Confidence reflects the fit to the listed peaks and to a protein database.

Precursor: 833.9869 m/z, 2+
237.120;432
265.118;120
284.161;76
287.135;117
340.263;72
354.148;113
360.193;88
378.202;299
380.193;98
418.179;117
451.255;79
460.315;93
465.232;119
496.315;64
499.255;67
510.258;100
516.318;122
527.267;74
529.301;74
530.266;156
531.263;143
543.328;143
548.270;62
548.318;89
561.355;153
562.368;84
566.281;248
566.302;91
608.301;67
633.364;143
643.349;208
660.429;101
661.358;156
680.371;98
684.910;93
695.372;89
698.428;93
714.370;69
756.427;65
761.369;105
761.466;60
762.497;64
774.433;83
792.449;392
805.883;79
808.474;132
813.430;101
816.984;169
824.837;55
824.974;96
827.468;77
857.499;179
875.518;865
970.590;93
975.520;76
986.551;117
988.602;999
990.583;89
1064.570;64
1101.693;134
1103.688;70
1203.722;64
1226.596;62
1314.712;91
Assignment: TYISTLLNTVTTIVK
Assignment confidence: confident
Theoretical neutral mass: 1665.9553 Da; Intensity explained: 50%; Backbone bonds with an ion: 9 of 14; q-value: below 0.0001; From protein: SSD domain-containing protein (SAMN05444388_111102, A0A1M5TET7); Location: 396-410; Measured neutral mass: 1665.959 Da
Annotation:
237.120;432 "a2"
265.118;120 "b2"
284.161;76 "none"
287.135;117 "none"
340.263;72 "none"
354.148;113 "none"
360.193;88 "b3-H2O"
378.202;299 "b3"
380.193;98 "none"
418.179;117 "none"
451.255;79 "none"
460.315;93 "y4"
465.232;119 "b4"
496.315;64 "none"
499.255;67 "none"
510.258;100 "none"
516.318;122 "none"
527.267;74 "none"
529.301;74 "none"
530.266;156 "none"
531.263;143 "none"
543.328;143 "none"
548.270;62 "b5-H2O"
548.318;89 "none"
561.355;153 "y5"
562.368;84 "none"
566.281;248 "b5"
566.302;91 "none"
608.301;67 "none"
633.364;143 "none"
643.349;208 "none"
660.429;101 "y6"
661.358;156 "b6-H2O"
680.371;98 "none"
684.910;93 "none"
695.372;89 "none"
698.428;93 "none"
714.370;69 "none"
756.427;65 "none"
761.369;105 "none"
761.466;60 "none"
762.497;64 "none"
774.433;83 "b7-H2O"
792.449;392 "b7"
805.883;79 "none"
808.474;132 "none"
813.430;101 "none"
816.984;169 "none"
824.837;55 "none"
824.974;96 "precursor-H2O²⁺"
827.468;77 "none"
857.499;179 "none"
875.518;865 "y8"
970.590;93 "y9-H2O"
975.520;76 "none"
986.551;117 "none"
988.602;999 "y9"
990.583;89 "none"
1064.570;64 "none"
1101.693;134 "y10"
1103.688;70 "none"
1203.722;64 "none"
1226.596;62 "none"
1314.712;91 "none"

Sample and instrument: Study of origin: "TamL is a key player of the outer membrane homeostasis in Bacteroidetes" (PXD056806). The sample was taken from Flavobacterium johnsoniae. Sample conditions: medium: CYE medium. Peptides were produced with trypsin as the protease. Run on timsTOF Pro.